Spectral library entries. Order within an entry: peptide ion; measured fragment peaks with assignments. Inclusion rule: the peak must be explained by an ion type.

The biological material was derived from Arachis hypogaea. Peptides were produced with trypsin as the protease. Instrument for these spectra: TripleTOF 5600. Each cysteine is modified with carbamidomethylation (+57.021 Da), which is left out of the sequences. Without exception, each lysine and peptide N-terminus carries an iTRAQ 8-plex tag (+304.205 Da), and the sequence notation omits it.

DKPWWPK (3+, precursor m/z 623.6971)
159.089 17 imm W
305.211 25 cleaved tag
420.239 73 b1
451.314 50 y1
548.370 100 y2
716.437 8 y3-H2O
734.450 22 y3
852.536 22 b2
1017.580 12 y5
1107.677 21 a4
1135.661 30 b4
1321.747 24 b5
How sure: 99%